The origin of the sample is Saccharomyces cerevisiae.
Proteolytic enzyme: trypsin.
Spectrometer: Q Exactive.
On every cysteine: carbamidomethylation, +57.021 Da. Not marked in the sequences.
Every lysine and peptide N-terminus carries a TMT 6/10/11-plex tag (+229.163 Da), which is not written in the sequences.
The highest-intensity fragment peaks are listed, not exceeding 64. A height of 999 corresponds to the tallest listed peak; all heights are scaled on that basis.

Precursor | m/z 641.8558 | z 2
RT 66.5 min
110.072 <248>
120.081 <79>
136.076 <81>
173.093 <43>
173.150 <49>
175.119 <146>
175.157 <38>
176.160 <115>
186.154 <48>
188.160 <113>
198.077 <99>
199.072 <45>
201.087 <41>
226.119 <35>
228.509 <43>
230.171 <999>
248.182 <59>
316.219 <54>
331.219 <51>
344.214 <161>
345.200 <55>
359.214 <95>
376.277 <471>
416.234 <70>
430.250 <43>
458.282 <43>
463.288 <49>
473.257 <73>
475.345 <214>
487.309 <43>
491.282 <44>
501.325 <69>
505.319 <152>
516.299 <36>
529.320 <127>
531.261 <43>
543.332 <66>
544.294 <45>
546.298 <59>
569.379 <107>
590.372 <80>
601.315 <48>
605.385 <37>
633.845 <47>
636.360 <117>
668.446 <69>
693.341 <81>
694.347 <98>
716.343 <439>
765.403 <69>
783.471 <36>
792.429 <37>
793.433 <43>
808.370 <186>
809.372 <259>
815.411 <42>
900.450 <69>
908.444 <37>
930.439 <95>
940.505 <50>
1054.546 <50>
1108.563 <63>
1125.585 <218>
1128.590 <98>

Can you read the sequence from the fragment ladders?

In neutral form, the 2+ precursor at m/z 641.8558 has a mass of 1281.697 Da.

For the y series, read from the C-terminus and start from water plus a proton (19.018):
y1 376.277: +357.259 = K(+229.16)
y2 475.345: +99.068 = V
y3 590.372: +115.027 = D
y5 792.429: +202.057 = a gap that may be D + S (this step gives no order)
Last y ion to MH+: 490.28 = a gap that may be F + N, after taking off the terminal +229.16 (this step gives no order)

b ladder as read from the N-terminus, with a proton (1.007) as the base:
b1 344.214: +343.207 = N with the terminal +229.16
b2 491.282: +147.068 = F
b4 693.341: +202.059 = a gap that may be A + M, or D + S (this step gives no order)
b5 808.370: +115.029 = D
End of the b ladder to MH+ - H2O: 456.32 = a gap that may be K(+229.16) + V (this step gives no order)

Reading, N- to C-terminus: NF[gap 202.059]DVK (unresolved stretches are given as masses).

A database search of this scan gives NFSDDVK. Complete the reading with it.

202.059 = SD (calculated 202.059)
The whole peptide comes to 1281.697 Da, against 1281.697 measured.

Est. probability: 99%
Peak labels: 120.081 (immonium F), 230.171 (tag ion), 316.219 (a1), 344.214 (b1), 376.277 (y1), 463.288 (a2), 475.345 (y2), 491.282 (b2), 590.372 (y3), 693.341 (b4), 792.429 (y5), 808.370 (b5)